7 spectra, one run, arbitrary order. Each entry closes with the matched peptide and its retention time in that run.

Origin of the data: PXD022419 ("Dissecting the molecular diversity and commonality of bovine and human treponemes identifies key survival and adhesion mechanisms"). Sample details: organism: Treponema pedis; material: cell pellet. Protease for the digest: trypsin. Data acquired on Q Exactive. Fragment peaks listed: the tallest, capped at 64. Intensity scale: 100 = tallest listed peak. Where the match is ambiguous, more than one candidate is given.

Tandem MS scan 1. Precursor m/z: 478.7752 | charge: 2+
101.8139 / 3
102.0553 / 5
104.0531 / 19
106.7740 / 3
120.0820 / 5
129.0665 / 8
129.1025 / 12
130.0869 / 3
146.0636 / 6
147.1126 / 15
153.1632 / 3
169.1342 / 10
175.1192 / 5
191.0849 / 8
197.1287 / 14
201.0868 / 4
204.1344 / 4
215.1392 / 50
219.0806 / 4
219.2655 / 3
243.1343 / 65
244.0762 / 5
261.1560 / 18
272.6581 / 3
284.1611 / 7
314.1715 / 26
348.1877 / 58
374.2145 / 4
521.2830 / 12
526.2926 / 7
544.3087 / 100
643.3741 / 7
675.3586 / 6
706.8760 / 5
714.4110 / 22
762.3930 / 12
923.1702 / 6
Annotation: y6 = 544.3087, b2 = 243.1343, y4 = 348.1877, a2 = 215.1392, b3 = 314.1715, y8 = 714.4110, y3 = 261.1560, y1 = 147.1126, internal VP = 197.1287, y1-H2O = 129.1025, internal VP-CO = 169.1342, y7 = 643.3741, internal PVS = 284.1611, y6-H2O = 526.2926, E immonium = 102.0553, y2 = 204.1344, internal EA = 201.0868, y6++ = 272.6581, y1-NH3 = 130.0869
Candidate: IEAVPVSGGK - 99%
Eluted at 26.1 min

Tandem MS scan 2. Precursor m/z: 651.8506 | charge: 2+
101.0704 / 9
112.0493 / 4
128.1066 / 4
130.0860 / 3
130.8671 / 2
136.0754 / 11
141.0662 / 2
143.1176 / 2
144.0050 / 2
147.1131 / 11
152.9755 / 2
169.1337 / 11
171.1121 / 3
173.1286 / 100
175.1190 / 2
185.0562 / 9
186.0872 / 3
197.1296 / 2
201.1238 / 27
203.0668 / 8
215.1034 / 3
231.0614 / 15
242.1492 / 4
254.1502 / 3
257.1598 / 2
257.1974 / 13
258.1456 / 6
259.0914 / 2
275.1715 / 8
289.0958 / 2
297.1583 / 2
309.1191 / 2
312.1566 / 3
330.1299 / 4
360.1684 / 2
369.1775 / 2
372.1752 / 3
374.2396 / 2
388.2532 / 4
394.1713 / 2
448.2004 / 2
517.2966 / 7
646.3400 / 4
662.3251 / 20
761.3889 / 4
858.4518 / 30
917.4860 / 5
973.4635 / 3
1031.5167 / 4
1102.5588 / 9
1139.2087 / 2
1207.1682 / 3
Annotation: a2 = 173.1286, b2 = 201.1238, y1 = 147.1131, y10 = 1102.5588, Q immonium = 101.0704, y2 = 275.1715, y4 = 517.2966, y2-NH3 = 258.1456, y8 = 917.4860, internal LQ = 242.1492, y9 = 1031.5167, y3 = 388.2532, y5 = 646.3400, internal VA = 171.1121, internal AN = 186.0872, y1-NH3 = 130.0860, b3-H2O = 254.1502, internal LEE = 372.1752, internal EE = 259.0914, y2-H2O = 257.1598, internal VA-CO = 143.1176, b4-NH3 = 369.1775
Candidate: TVANGTLEELQK - 99%
Eluted at 34.7 min

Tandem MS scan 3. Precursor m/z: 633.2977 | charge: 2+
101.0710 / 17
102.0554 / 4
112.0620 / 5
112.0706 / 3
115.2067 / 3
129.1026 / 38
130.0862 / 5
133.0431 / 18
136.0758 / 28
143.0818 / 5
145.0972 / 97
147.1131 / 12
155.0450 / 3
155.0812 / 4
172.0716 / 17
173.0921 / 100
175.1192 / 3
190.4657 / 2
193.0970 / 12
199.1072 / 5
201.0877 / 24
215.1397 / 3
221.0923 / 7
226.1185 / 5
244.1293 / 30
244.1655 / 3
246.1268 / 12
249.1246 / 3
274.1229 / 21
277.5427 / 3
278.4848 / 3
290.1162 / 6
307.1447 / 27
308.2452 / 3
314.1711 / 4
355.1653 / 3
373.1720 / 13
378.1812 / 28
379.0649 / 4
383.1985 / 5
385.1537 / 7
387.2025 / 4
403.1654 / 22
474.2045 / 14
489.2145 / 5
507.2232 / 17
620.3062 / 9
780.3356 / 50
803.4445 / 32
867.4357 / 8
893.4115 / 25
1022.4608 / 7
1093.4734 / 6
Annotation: b2 = 173.0921, a2 = 145.0972, y6 = 780.3356, y1-H2O = 129.1026, b3 = 244.1293, y3 = 378.1812, y2 = 307.1447, internal AE = 201.0877, internal EIC[Carbamidomethyl] = 403.1654, internal IC[Carbamidomethyl] = 274.1229, C(cam) immonium = 133.0431, y4 = 507.2232, internal AEIC[Carbamidomethyl] = 474.2045, b4 = 373.1720, y1 = 147.1131, internal IC[Carbamidomethyl]-CO = 246.1268, y5 = 620.3062, y8 = 1022.4608, internal EIC[Carbamidomethyl]-H2O = 385.1537, y2-NH3 = 290.1162, y1-NH3 = 130.0862, internal AA = 143.0818, b3-H2O = 226.1185, y4-H2O = 489.2145, b2-H2O = 155.0812, E immonium = 102.0554, internal AEI = 314.1711, b4-H2O = 355.1653
Candidate: TAAEIC[Carbamidomethyl]LEAC[Carbamidomethyl]K - 99%
Eluted at 32.9 min

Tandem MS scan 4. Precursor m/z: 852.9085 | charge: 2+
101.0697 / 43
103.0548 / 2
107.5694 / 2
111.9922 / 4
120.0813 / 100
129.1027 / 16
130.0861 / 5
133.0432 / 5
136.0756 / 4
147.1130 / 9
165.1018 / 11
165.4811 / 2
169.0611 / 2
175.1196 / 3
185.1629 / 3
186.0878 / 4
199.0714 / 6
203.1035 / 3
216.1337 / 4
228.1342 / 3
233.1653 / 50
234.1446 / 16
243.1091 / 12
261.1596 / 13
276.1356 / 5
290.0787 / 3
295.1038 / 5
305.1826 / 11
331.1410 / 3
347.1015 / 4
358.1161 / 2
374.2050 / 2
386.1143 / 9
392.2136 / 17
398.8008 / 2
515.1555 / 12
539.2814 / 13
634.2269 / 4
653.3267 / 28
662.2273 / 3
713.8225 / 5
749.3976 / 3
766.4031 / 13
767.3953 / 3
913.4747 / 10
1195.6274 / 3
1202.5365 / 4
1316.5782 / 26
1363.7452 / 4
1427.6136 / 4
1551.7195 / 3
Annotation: F immonium = 120.0813, a2 = 233.1653, Q immonium = 101.0697, y6 = 653.3267, y12 = 1316.5782, y4 = 392.2136, y1-H2O = 129.1027, y2 = 234.1446, y7 = 766.4031, y5 = 539.2814, b2 = 261.1596, internal QGG = 243.1091, y3 = 305.1826, y8 = 913.4747, y1 = 147.1130, internal FQ = 276.1356, y1-NH3 = 130.0861, y13-H2O++ = 713.8225, C(cam) immonium = 133.0432, y10 = 1202.5365, internal GC[Carbamidomethyl]E = 347.1015, internal QG = 186.0878, y13-NH3 = 1427.6136, y2-H2O = 216.1337, internal C[Carbamidomethyl]E = 290.0787, internal LN = 228.1342, y4-H2O = 374.2050
Candidate: LFQGGC[Carbamidomethyl]EFLNFSASK - 99%
Eluted at 57.0 min

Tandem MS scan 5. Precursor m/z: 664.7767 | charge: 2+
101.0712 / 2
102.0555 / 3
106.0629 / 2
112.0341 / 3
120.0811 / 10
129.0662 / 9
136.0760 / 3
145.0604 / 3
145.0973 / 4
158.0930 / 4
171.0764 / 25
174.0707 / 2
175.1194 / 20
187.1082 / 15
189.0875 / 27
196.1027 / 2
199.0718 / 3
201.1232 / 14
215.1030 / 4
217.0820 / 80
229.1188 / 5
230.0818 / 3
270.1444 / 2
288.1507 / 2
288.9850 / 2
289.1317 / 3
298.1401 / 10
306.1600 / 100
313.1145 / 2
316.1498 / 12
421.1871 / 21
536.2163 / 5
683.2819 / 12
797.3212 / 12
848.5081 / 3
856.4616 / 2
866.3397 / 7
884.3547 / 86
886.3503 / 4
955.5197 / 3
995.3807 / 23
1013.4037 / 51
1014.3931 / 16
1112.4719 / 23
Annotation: y2 = 306.1600, y7 = 884.3547, b2 = 217.0820, y8 = 1013.4037, a2 = 189.0875, y8-H2O = 995.3807, y9 = 1112.4719, y3 = 421.1871, y1 = 175.1194, internal DV-CO = 187.1082, internal VE-CO = 201.1232, b3 = 316.1498, y6 = 797.3212, y5 = 683.2819, F immonium = 120.0811, b3-H2O = 298.1401, y7-H2O = 866.3397, y4 = 536.2163, internal VE = 229.1188, internal DV = 215.1030, y1-NH3 = 158.0930, b2-H2O = 199.0718, y2-NH3 = 289.1317, E immonium = 102.0555, y2-H2O = 288.1507
Candidate: TDVESNFDDMR - 99%
Eluted at 36.7 min

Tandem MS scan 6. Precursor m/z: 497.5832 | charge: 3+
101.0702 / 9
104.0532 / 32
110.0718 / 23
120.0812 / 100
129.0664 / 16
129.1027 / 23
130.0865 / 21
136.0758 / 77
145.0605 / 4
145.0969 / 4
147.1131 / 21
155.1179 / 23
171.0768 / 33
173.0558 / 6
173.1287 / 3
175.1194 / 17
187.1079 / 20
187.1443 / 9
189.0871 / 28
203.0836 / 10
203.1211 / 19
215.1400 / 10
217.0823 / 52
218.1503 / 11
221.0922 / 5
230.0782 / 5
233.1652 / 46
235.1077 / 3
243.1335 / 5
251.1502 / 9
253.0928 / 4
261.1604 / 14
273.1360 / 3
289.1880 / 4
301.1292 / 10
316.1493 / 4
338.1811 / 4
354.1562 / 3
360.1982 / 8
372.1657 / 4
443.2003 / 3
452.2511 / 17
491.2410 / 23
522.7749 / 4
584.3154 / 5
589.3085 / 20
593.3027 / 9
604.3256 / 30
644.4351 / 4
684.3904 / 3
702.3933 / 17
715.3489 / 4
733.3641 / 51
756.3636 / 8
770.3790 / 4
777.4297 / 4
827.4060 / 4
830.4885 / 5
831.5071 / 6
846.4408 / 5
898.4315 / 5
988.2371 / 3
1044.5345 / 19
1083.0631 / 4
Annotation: Y immonium = 136.0758, b2 = 217.0823, M immonium = 104.0532, a2 = 189.0871, y1-H2O = 129.1027, H immonium = 110.0718, y1 = 147.1131, y1-NH3 = 130.0865, y5 = 589.3085, y10 = 1044.5345, y6 = 702.3933, y4 = 452.2511, y2 = 218.1503, internal GDG = 230.0782, y3 = 289.1880, y3++ = 145.0969, internal HYA = 372.1657, b3 = 316.1493, y10++ = 522.7749, internal HYAA = 443.2003
Candidate: TDVMGDGLLHYAAK - 99%
Probable co-eluting peptide: FLEIMANR/2 at m/z 497.26, with y1 = 175.1194, b2 = 261.1604, y3 = 360.1982, y4 = 491.2410, y5 = 604.3256, y6 = 733.3641
Eluted at 44.8 min

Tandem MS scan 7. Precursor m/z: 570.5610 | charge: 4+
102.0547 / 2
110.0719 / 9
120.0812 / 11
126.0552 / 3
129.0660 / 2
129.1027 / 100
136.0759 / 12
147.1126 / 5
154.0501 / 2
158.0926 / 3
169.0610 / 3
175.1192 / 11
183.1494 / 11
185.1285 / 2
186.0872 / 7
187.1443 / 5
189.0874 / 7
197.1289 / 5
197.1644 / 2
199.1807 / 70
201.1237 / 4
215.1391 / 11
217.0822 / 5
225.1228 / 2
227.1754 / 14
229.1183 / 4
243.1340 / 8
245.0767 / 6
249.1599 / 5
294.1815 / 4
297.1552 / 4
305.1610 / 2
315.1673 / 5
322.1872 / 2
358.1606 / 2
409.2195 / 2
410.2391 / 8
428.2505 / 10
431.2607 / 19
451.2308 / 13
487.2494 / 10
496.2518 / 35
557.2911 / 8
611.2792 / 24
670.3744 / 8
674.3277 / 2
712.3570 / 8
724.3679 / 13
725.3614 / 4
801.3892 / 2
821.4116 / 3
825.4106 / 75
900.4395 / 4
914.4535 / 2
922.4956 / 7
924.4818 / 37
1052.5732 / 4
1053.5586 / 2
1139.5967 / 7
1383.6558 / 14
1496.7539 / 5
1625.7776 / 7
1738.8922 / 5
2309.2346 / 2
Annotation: y7 = 825.4106, a2 = 199.1807, y8 = 924.4818, y4 = 496.2518, y5 = 611.2792, b2 = 227.1754, y6 = 724.3679, F immonium = 120.0812, y1 = 175.1192, internal TL = 215.1391, internal IADK = 428.2505, internal LE = 243.1340, y10 = 1139.5967, internal ES-CO = 189.0874, internal DE = 245.0767, internal TL-CO = 187.1443, y13 = 1496.7539, internal ADK = 315.1673, internal ES = 217.0822, y15 = 1738.8922, internal TL-H2O = 197.1289, internal VT = 201.1237, y9 = 1052.5732, internal ID = 229.1183, y1-NH3 = 158.0926, E immonium = 102.0547, internal IA = 185.1285, internal EID = 358.1606, y3 = 409.2195, internal LE-H2O = 225.1228, y2-NH3 = 305.1610, y2 = 322.1872
Candidate: LIADKLEIDESKVTLDSSFR - 99%
Eluted at 50.7 min